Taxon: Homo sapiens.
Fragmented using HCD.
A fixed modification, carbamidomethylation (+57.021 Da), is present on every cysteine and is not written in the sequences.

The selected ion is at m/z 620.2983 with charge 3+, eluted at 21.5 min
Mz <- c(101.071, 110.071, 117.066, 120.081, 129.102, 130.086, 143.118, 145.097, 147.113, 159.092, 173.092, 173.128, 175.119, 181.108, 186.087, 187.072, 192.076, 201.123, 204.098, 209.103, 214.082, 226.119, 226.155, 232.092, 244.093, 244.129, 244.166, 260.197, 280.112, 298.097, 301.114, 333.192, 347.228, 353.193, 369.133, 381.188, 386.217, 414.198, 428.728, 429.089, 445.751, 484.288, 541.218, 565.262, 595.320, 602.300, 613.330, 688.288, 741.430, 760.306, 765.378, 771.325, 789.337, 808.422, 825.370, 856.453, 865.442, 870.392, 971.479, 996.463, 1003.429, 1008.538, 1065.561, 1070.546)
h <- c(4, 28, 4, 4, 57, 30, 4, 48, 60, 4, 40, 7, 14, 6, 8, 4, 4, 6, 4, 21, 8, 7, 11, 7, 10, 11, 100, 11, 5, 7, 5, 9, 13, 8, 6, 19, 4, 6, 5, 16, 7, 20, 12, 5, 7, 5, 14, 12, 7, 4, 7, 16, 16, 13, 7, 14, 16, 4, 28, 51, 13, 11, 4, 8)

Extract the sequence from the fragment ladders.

The uncharged mass of the precursor at m/z 620.2983 (3+) is 1857.873 Da.

Start at 19.018 (water plus a proton) and follow the y series from the C-terminus:
y1 147.113: +128.095 = K
y2 260.197: +113.084 = L/I
y3 347.228: +87.031 = S
y4 484.288: +137.060 = H
y5 613.330: +129.042 = E
y6 741.430: +128.100 = K
y7 856.453: +115.023 = D
y8 971.479: +115.026 = D
y9 1070.546: +99.067 = V
Between the last y ion and the whole peptide (MH+): 788.33 = an unassigned stretch

b ions: N-terminus first, starting mass one proton (1.007):
b2 173.092: +172.085 = a gap, perhaps A + T
b3 244.129: +71.037 = A
b4 381.188: +137.059 = H
b5 541.218: +160.030 = C(+57.02)
b6 688.288: +147.070 = F
b7 789.337: +101.049 = T
b9 1003.429: +214.092 = a gap, perhaps D + V

Sequence with mass gaps: [172.085]AHCFTVDDKEHSLK. Mass does not tell L from I, so L stands for either.

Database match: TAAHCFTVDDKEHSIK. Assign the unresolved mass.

- TA: calculated 172.085, observed 172.085
Peptide mass: 1857.868 Da (calculated).

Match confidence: confident
Peak annotations:
y1+: 147.113
y1-H2O+: 129.102
a2+: 145.097
b2+: 173.092
y1-NH3+: 130.086
y8+: 971.479
imm H: 110.071
internal AH: 209.103
y4+: 484.288
b4+: 381.188
b7+: 789.337
b7-H2O+: 771.325
y5+: 613.330
y7+: 856.453
b9+: 1003.429
y3+: 347.228
b6+: 688.288
b5+: 541.218
b3+: 244.129
y2+: 260.197
a4+: 353.193
y9+: 1070.546
y6+: 741.430
internal TV-CO: 173.128
b3-H2O+: 226.119
internal HC: 298.097
y5-H2O+: 595.320
internal AH-CO: 181.108
internal AHC: 369.133
internal TV: 201.123
y7++: 428.728
b8-H2O+: 870.392
imm F: 120.081